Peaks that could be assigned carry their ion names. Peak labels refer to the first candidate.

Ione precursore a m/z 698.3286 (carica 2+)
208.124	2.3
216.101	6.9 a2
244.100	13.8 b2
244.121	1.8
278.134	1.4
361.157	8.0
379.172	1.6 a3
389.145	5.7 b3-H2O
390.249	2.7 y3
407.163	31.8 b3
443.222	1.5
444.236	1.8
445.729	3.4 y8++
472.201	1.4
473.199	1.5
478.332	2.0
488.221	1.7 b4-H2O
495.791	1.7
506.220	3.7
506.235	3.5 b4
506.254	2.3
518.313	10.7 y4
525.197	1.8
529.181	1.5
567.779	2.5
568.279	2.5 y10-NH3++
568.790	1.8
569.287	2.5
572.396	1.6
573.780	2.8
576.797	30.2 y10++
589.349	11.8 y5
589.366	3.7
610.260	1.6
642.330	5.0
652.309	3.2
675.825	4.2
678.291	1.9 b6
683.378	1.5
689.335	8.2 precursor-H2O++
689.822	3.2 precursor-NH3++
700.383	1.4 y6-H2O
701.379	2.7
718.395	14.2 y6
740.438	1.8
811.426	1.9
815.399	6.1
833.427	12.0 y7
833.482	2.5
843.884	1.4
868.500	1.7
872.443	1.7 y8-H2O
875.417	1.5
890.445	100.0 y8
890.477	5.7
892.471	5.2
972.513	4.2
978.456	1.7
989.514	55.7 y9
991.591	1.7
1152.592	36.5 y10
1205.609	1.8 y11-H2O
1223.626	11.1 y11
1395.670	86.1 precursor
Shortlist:
* [Carbamidomethyl]-DAYVGDEAQSKR, possible, 55%
* D[Carbamidomethyl]AYVGDEAQSKR, unlikely, 20%
* none of these, unlikely, 25%
Positional isomers that this scan does not fully resolve.
Precursor neutral mass: 1394.643 Da

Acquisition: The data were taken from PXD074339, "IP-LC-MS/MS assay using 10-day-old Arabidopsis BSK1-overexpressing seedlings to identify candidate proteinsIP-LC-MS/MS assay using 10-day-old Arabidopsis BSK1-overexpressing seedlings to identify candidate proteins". Sample: Arabidopsis thaliana. Experimental condition: material: seedlings; time: 10 days; extract: anti-GFP immunoprecipitation. Proteins were proteolysed with trypsin. Fragmentation by CID; spectra measured on timsTOF Pro.